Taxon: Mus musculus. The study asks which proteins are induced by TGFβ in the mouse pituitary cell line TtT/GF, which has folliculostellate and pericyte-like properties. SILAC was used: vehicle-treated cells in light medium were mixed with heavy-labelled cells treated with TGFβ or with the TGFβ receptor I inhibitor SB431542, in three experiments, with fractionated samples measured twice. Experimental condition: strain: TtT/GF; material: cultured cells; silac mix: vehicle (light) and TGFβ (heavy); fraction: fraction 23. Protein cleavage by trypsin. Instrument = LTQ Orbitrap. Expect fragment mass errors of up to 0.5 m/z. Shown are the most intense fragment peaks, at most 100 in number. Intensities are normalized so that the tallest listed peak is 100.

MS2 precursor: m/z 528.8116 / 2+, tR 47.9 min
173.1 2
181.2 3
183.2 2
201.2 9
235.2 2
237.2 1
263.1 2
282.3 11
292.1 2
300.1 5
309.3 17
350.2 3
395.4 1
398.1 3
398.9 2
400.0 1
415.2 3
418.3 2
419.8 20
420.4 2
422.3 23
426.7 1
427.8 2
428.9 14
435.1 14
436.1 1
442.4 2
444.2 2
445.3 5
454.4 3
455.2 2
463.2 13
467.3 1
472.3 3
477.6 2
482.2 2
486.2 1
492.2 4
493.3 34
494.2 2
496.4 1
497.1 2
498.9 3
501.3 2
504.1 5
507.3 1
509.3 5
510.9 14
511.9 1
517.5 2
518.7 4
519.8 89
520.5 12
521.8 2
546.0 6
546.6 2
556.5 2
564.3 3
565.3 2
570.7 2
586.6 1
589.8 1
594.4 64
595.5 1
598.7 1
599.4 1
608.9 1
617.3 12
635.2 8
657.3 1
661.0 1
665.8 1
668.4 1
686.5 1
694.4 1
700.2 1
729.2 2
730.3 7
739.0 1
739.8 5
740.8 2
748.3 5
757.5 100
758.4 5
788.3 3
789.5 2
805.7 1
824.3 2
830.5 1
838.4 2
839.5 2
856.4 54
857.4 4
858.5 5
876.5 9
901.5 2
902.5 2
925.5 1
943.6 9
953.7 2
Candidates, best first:
* LSVYTALQR(+6) 0.99
Mods: a heavy SILAC label on R9
Theoretical neutral mass: 1055.6071 Da
Precursor mass error: +1.5 ppm
Matched intensity: 74%
Protein match: Plectin (Plec, Q9QXS1)
Position in protein: 2854-2862
Order taken from the database: none
Fragment matches:
181.2 y1
201.2 b2
282.3 b3-H2O
309.3 y2
419.8 y7-H2O 2+
422.3 y3
428.9 y7 2+
445.3 b4-H2O
463.2 b4
472.3 y8 2+
493.3 y4
494.2 y4 isotope
519.8 parent-H2O 2+
564.3 b5
565.3 b5 isotope
594.4 y5
595.5 y5 isotope
617.3 b6-H2O
635.2 b6
748.3 b7
757.5 y6
758.4 y6 isotope
838.4 y7-H2O
856.4 y7
857.4 y7 isotope
858.5 b8-H2O
876.5 b8
943.6 y8